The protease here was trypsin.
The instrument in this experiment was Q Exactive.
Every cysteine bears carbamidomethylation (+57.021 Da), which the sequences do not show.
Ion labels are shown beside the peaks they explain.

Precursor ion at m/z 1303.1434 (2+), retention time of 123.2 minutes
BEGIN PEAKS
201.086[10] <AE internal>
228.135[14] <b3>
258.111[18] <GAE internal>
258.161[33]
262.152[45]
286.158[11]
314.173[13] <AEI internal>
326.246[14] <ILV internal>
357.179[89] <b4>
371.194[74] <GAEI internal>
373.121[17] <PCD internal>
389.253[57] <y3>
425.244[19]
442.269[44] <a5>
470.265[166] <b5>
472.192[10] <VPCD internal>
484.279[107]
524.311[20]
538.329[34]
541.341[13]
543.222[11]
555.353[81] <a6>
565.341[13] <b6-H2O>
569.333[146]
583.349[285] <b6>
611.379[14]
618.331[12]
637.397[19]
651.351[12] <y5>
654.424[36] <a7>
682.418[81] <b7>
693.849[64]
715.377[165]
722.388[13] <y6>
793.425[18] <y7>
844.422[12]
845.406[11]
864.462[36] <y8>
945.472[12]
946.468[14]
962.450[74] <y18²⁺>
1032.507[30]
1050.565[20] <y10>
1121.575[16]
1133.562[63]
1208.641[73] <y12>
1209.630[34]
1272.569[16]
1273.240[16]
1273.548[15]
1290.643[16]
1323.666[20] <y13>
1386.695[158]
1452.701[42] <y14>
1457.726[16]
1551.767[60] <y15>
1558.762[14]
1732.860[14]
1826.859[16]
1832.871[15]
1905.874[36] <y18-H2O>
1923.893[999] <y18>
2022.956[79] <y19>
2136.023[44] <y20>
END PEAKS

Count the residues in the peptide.
A total of 25 residues.

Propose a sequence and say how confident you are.
  VGAEILVPCDVEDSASVAAAFDTLR [0.99]